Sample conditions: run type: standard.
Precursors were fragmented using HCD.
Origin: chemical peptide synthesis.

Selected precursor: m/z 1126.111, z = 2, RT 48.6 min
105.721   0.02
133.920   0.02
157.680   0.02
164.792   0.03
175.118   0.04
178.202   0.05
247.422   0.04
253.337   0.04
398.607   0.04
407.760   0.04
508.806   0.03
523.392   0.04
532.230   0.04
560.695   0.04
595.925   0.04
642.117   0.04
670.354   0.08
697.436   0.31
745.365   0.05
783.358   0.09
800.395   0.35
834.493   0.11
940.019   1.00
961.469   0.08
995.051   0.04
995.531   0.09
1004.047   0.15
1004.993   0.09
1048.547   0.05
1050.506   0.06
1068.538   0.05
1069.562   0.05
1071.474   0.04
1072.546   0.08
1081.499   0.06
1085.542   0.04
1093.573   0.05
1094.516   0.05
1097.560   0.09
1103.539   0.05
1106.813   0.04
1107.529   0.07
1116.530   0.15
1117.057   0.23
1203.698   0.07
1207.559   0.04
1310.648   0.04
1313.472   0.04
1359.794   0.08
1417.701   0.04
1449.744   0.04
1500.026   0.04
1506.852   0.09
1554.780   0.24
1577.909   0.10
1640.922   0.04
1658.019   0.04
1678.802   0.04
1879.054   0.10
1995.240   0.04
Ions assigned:
* 175.118 = y1
* 697.436 = y6
* 834.493 = y7
* 1203.698 = y10
* 1359.794 = y12
* 1506.852 = y13
* 1577.909 = y14
* 1879.054 = y17
* 940.019 = y17++
* 1004.047 = y18++
* 1069.562 = y19++
* 745.365 = b7
* 1048.547 = b10
* 1554.780 = b14
* 995.531 = y18-NH3++
Top candidate: IMQPGFAFGVQQLHPALIQR (prob. 0.99)
Calculated mass: 2250.2096 Da
Explained intensity: 48%
Bonds covered: 10 of 19